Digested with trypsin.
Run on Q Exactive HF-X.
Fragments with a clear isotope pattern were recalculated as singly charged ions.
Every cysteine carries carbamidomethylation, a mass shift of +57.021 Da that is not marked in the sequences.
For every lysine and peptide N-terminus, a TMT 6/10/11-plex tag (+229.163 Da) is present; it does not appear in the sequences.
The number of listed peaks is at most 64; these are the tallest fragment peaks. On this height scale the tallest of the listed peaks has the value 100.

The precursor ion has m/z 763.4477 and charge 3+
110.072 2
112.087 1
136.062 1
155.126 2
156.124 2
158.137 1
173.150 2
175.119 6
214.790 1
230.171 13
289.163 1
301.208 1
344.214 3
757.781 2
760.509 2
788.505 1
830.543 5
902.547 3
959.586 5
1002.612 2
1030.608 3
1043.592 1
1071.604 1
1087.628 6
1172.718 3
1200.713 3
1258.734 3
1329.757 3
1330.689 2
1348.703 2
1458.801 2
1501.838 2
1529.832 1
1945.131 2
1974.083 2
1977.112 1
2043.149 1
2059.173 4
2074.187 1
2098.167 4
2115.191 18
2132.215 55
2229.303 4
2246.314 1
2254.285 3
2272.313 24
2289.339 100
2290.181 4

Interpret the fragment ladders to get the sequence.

The precursor ion (m/z 763.4477, charge 3+) has a neutral mass of 2287.321 Da.

y series, read from the C-terminus, starting from water plus a proton (19.018):
y1 175.119: +156.101 = R
y2 289.163: +114.044 = N
y? 830.543: +541.380 = an unresolved gap
y? 959.586: +129.043 = E
y? 1258.734: +299.148 = a gap consistent with L/I + W
y? 1945.131: +686.397 = an unresolved gap
Subtracting the last y ion from MH+: 343.20 = N with the terminal +229.16

Beginning at a proton (1.007), read the b ions from the N-terminus:
b1 344.214: +343.207 = N with the terminal +229.16
b3 788.505: +444.291 = a gap consistent with K(+229.16) + S
b4 902.547: +114.042 = N
b5 1030.608: +128.061 = Q
b6 1087.628: +57.020 = G
b7 1200.713: +113.085 = L/I
b8 1329.757: +129.044 = E
b9 1458.801: +129.044 = E
b10 1529.832: +71.031 = A

Joining the ladders at b 1529.832 and y 289.163: 470.34 = a gap consistent with K(+229.16) + L/I

Partial sequence: N[gap 444.291]NQGLEEA[gap 470.34]NR. L is written for L/I.

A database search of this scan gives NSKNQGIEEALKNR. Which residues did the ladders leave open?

The gap of 444.291 is SK[+229.1629], calculated 444.290.
The gap of 470.34 is LK[+229.1629], calculated 470.342.
The peptide's calculated mass is 2287.322 Da.

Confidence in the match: 0.99
Fragment matches: 112.09 imm(R-NH3), 175.12 y1, 230.17 cleaved tag, 289.16 y2, 344.21 b1, 757.78 precursor-NH3³⁺, 760.51 a3, 788.51 b3, 830.54 y5, 902.55 b4, 959.59 y6, 1002.61 a5, 1030.61 b5, 1071.60 y7-NH3, 1087.63 b6, 1172.72 a7, 1200.71 b7, 1258.73 y9, 1329.76 b8, 1458.80 b9, 1501.84 a10, 1529.83 b10, 1945.13 y13